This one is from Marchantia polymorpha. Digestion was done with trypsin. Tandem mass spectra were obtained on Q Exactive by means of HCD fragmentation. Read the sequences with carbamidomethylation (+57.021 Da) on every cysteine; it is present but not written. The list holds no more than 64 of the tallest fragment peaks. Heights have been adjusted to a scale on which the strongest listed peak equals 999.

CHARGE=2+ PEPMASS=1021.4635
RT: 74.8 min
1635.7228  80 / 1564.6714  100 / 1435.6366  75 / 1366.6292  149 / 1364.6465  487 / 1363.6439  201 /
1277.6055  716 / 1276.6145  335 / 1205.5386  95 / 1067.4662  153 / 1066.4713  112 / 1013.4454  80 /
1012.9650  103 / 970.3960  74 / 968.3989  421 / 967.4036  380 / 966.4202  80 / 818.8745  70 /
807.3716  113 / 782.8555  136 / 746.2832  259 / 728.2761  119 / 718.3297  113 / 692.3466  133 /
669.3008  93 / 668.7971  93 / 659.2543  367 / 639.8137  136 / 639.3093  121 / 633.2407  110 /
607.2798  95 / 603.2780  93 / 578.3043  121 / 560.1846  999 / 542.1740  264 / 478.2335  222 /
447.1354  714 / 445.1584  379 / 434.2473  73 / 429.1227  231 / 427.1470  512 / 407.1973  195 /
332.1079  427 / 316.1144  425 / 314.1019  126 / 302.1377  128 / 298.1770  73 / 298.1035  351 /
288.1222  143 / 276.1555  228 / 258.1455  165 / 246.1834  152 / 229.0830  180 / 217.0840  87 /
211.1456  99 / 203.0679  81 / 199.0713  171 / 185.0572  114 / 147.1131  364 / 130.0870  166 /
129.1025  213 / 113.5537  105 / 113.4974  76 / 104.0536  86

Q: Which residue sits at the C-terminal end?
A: The residue is lysine (K).

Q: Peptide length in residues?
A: The peptide is 17 residues long.

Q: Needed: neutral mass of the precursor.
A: By the relation M = (m/z − 1.00728) × 2, M is 2040.912 Da.

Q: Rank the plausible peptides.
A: LAEQAERYDEMVEAMEK, 99%

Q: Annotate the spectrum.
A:
y1 147.11
y2 276.16
y4 478.23
y1-H2O 129.10
y3 407.20
y1-NH3 130.09
y2-H2O 258.15
b13(2+) 782.86
b12(2+) 718.33
prec-NH3(2+) 1012.97
b13 1564.67
b10 1205.54
y5 607.28
b10(2+) 603.28
b11(2+) 13C 669.30
b11(2+) 668.80
M immonium 104.05
y8 966.42
b14 1635.72
b12 1435.64

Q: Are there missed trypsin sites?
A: Missed cleavage count: 1; located after R7.

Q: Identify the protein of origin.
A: 14-3-3 domain-containing protein (AXG93_1130s1190, A0A176VJA6), residues 17 to 33.